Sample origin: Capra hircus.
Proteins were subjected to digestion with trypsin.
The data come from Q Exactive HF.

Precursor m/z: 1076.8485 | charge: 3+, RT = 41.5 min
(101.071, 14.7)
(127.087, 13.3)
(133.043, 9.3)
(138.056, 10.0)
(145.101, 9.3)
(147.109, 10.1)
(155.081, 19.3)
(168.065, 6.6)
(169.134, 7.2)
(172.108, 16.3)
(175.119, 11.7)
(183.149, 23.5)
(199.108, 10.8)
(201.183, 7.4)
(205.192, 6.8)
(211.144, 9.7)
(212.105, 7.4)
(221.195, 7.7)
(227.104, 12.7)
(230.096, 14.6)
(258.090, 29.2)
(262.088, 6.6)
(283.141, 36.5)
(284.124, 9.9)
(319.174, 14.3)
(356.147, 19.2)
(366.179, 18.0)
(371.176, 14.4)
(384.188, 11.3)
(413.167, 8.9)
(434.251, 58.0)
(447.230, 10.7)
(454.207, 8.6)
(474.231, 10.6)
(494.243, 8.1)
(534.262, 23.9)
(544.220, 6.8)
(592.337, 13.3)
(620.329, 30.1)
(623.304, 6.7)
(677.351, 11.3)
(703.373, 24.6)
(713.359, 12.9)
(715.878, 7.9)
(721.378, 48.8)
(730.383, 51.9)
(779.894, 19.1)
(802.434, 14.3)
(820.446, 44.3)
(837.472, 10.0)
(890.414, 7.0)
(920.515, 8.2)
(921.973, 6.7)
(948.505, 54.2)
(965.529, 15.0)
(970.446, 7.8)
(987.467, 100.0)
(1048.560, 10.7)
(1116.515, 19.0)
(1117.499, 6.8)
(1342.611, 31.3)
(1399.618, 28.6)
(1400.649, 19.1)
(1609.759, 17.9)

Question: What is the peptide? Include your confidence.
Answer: (itraq8)-EWTVQQPGQTC(cam)PLGPEEPC(cam)PVSQGSR (almost certain, 99%)

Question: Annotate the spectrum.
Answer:
immonium Q: 101.071
int PG-CO: 127.087
immonium C(cam): 133.043
int PG: 155.081
y1+: 175.119
int PL-CO: 183.149
int PE-CO: 199.108
int PL: 211.144
int PE: 227.104
int C(cam)P-CO: 230.096
int C(cam)P: 258.090
int TC(cam): 262.088
int QPG: 283.141
int GPE: 284.124
y3+: 319.174
int PEE: 356.147
int C(cam)PL: 371.176
int PGQT: 384.188
int GPEE: 413.167
b1+: 434.251
y4+: 447.230
y9++: 494.243
y5+: 534.262
int PGQTC(cam): 544.220
a2+: 592.337
b2+: 620.329
int PLGPEE: 623.304
b3-H2O+: 703.373
y7-NH3+: 713.359
b3+: 721.378
y7+: 730.383
b4-H2O+: 802.434
b4+: 820.446
y8+: 890.414
a5+: 920.515
b5+: 948.505
y9-NH3+: 970.446
y9+: 987.467
y10+: 1116.515
y12+: 1342.611
y13+: 1399.618
y15+: 1609.759

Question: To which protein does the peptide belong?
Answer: von Willebrand factor (VWF, A0A452EER4), residues 2124 to 2149; number of other genes with the same peptide: 9.

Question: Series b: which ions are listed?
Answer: b1, b2, b3, b4 and b5.

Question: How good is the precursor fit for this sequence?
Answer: Error -1.4 ppm vs. calculated m/z 1076.8500.